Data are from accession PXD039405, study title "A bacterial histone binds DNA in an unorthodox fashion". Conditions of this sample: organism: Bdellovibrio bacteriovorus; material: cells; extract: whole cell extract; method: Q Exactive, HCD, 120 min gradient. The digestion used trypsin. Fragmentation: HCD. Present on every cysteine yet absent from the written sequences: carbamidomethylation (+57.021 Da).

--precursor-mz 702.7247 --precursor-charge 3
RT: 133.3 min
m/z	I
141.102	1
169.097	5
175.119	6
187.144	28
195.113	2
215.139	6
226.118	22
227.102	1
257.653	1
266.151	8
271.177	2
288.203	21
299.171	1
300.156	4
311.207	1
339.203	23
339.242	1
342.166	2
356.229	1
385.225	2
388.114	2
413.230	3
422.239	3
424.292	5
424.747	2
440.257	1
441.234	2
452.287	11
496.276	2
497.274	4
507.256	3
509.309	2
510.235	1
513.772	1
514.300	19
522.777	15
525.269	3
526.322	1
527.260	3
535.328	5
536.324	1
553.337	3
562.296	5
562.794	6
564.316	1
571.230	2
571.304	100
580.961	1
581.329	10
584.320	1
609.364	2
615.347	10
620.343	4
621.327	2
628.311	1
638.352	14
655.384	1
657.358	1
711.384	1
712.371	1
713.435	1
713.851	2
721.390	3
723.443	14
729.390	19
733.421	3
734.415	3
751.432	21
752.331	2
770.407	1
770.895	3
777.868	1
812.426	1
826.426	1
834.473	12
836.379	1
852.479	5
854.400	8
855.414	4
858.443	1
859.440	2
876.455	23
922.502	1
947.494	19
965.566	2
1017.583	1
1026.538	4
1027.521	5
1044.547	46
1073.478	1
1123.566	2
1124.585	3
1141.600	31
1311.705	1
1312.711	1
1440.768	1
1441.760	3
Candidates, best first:
- TIPQLLEGLPPAFNTPEIR, probability 99%
Calculated mass: 2105.1521 Da; Mass error: +0.1 ppm; Cleavages seen: 13 of 18; Order taken from the database: T1-I2, P3-L5, L6-E7, P16-E17
Ions assigned: 175.119 y1+; 288.203 y2+; 514.300 y4+; 257.653 y4++; 615.347 y5+; 729.390 y6+; 876.455 y7+; 947.494 y8+; 1044.547 y9+; 522.777 y9++; 1141.600 y10+; 571.304 y10++; 1311.705 y12+; 215.139 b2+; 553.337 b5+; 852.479 b8+; 965.566 b9+; 271.177 y2-NH3+; 497.274 y4-NH3+; 299.171 y5-H2O++; 711.384 y6-H2O+; 858.443 y7-H2O+; 1026.538 y9-H2O+; 1027.521 y9-NH3+; 513.772 y9-H2O++; 562.296 y10-H2O++; 562.794 y10-NH3++; 422.239 b4-H2O+; 535.328 b5-H2O+; 834.473 b8-H2O+; 187.144 a2+; 141.102 int(PA-CO); 169.097 int(PA); 195.113 int(PP); 226.118 int(PQ); 227.102 int(PE); 266.151 int(PPA); 300.156 int(LEG); 339.203 int(IPQ); 441.234 int(TPEI); 452.287 int(IPQL); 527.260 int(PPAFN); 581.329 int(PQLLE); 628.311 int(PPAFNT); 638.352 int(PQLLEG); 1312.711 y12+ isotope